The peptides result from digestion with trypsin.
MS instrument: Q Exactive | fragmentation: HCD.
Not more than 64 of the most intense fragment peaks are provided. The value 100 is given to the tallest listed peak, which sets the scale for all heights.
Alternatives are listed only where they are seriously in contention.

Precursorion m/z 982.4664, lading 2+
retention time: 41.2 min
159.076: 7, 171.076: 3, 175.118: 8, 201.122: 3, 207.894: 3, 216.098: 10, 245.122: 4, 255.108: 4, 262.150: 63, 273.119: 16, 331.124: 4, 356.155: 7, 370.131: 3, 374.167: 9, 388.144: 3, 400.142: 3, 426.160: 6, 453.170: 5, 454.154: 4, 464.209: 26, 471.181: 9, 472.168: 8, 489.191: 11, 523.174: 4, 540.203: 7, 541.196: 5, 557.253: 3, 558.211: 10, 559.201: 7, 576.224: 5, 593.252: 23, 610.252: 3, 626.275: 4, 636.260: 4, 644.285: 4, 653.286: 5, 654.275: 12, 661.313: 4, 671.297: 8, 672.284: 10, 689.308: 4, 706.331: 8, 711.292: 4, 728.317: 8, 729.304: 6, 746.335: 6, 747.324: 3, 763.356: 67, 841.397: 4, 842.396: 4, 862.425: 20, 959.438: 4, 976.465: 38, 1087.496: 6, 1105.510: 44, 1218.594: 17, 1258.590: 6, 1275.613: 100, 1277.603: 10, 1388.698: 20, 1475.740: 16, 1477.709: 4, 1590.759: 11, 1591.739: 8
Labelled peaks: 175.118 = y1 +R | 262.150 = y2 +S | 464.209 = y4 +SD | 593.252 = y5 +E | 706.331 = y6 +L | 763.356 = y7 +G | 862.425 = y8 +V | 976.465 = y9 +N | 1105.510 = y10 +E | 1218.594 = y11 +L | 1275.613 = y12 +G | 1388.698 = y13 +L | 1475.740 = y14 +S | 1590.759 = y15 +D | 159.076 = b2 +TG | 273.119 = b3 +N | 374.167 = b4 +T | 489.191 = b5 +D | 576.224 = b6 +S | 689.308 = b7 +L | 746.335 = b8 +G | 1258.590 = b13 | 959.438 = y9-NH3 | 1087.496 = y10-H2O | 255.108 = b3-H2O | 356.155 = b4-H2O | 471.181 = b5-H2O | 472.168 = b5-NH3 | 558.211 = b6-H2O | 559.201 = b6-NH3 | 671.297 = b7-H2O | 672.284 = b7-NH3 | 728.317 = b8-H2O | 729.304 = b8-NH3 | 841.397 = b9-H2O | 245.122 = a3 | 661.313 = a7 | 201.122 = int(SL) | 216.098 = int(NT) | 331.124 = int(NTD) | 388.144 = int(GNTD) | 842.396 = b9-H2O M+1
Proposed peptides:
  TGNTDSLGLENVGLESDSR (0.99)
Chemical formula: C78H130N24O35 | Calculated monoisotopic mass: 1962.9130 Da | Error: +2.6 ppm | Cleavages seen: 16 of 18 | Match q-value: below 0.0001 | Neutral mass: 1962.918 Da